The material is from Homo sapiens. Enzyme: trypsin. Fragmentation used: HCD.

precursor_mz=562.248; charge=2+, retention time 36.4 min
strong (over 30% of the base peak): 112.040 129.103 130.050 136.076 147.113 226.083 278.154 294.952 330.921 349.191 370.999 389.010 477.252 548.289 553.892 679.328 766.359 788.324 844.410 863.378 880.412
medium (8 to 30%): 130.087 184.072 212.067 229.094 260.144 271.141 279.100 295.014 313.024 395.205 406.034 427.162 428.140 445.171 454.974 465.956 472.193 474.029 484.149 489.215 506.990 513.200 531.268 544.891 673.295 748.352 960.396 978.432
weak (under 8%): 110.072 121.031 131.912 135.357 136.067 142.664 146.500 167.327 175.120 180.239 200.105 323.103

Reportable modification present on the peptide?
Yes, list acetylation on the N-terminus.

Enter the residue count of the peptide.
10 residues.

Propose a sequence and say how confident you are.
- [Acetyl]-SNNSMAQAMK - 0.99

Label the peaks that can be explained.
y1-H2O (129.103), b1 (130.050), y1-NH3 (130.087), y1 (147.113), int AQ (200.105), b2-H2O (226.083), int NN (229.094), y2-H2O (260.144), int AQA (271.141), y2 (278.154), y3 (349.191), b4-H2O (427.162), b4-NH3 (428.140), b4 (445.171), y4 (477.252), y9-NH3 2+ (489.215), y5-NH3 (531.268), y5 (548.289), y6 (679.328), y7-H2O (748.352), y7 (766.359), y8-NH3 (863.378), y8 (880.412)